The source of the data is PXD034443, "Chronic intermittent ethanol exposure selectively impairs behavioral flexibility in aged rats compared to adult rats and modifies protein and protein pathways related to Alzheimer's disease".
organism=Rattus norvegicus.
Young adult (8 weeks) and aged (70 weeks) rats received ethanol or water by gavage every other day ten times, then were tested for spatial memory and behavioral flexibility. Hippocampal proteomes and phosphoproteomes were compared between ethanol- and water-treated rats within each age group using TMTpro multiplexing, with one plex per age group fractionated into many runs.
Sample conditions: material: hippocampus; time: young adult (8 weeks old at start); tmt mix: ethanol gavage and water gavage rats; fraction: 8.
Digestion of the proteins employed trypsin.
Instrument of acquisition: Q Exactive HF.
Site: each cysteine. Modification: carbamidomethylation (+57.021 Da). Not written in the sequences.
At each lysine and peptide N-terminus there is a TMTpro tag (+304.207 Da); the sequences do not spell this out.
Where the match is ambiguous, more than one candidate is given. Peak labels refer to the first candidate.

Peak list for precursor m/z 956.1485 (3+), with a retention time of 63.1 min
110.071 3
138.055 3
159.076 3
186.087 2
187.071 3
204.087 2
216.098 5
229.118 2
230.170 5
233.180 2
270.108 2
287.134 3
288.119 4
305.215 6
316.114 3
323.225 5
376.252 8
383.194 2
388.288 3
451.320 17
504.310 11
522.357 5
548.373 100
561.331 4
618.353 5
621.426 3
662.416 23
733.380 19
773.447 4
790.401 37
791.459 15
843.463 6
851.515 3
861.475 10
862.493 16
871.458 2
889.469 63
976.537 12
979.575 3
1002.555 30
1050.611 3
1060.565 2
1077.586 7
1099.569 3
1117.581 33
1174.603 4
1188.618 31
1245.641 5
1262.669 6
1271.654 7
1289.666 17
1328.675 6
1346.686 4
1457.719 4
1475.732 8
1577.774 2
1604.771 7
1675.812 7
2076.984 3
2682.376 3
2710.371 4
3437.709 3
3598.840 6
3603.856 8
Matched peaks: 548.373 (y2) | 889.469 (b7) | 790.401 (b6) | 1117.581 (b9) | 1188.618 (b10) | 1002.555 (b8) | 662.416 (y3) | 733.380 (b5) | 451.320 (y1) | 1289.666 (b11) | 862.493 (y5) | 791.459 (y4) | 976.537 (y6) | 504.310 (b2) | 861.475 (a7) | 376.252 (b1) | 1475.732 (b13) | 1604.771 (b14) | 1271.654 (b11-H2O) | 1077.586 (y7) | 1675.812 (b15) | 305.215 (cleaved tag) | 1262.669 (y9) | 1328.675 (b12-H2O) | 216.098 (int NT) | 1245.641 (y9-NH3) | 618.353 (b4) | 288.119 (int DAT) | 1346.686 (b12) | 773.447 (y4-H2O) | 1174.603 (y8-NH3) | 561.331 (b3) | 1457.719 (b13-H2O) | 187.071 (int DA) | 316.114 (int GEE) | 287.134 (int ANT) | 1099.569 (b9-H2O) | 159.076 (int TG) | 1060.565 (y7-NH3) | 1577.774 (y12) | 229.118 (int LD) | 186.087 (int QG) | 270.108 (int DAT-H2O) | 871.458 (b7-H2O)
Suggested sequence: AQGGDGVLDATGEEANTNAENPK (99%)
Mods: only the fixed ones
Theoretical neutral mass: 2865.4238 Da
Error: -0.0 ppm
Intensity explained: 88%
Bonds covered: 22 of 22
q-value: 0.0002
Protein match: RNA helicase (Dhx57, A0A0G2JZH9)
Location: 1289-1311
Organism: Rattus norvegicus
Measured neutral mass: 2865.424 Da